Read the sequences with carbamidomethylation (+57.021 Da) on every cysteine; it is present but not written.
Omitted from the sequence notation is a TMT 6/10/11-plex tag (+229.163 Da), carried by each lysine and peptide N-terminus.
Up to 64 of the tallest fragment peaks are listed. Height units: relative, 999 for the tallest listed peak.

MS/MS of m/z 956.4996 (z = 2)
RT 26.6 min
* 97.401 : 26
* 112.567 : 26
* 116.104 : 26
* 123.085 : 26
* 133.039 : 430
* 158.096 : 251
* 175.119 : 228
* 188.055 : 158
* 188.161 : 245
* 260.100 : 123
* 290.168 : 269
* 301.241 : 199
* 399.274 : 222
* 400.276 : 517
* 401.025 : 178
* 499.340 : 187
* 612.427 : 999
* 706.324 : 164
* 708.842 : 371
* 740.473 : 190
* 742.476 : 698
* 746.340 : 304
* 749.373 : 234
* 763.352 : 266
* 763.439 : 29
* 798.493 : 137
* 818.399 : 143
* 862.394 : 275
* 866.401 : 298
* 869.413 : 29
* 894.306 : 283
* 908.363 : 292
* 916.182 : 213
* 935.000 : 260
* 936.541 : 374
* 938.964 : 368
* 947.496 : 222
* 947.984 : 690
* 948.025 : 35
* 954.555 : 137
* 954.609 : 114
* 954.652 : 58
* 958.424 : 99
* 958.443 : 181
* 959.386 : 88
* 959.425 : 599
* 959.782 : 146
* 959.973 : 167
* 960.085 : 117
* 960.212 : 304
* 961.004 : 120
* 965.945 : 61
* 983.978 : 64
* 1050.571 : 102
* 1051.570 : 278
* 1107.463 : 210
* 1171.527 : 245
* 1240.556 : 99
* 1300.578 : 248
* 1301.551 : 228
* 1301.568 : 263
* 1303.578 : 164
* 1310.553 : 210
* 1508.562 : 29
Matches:
1) VAVIEGHDVGGTCVNR [near certain]
Error: +0.6 ppm
Intensity explained: 34%
Bond coverage: 9 of 15
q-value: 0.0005
Measured neutral mass: 1910.985 Da
Explained peaks:
175.119  y1
706.324  y6
763.352  y7
1171.527  y11
1300.578  y12
400.276  b2
499.340  b3
612.427  b4
798.493  b6
1050.571  b8
959.425  y9-H2O
301.241  a1
947.496  prec-H2O 2+
947.984  prec-NH3 2+

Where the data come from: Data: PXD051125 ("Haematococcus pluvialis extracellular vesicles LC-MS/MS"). Digested with trypsin.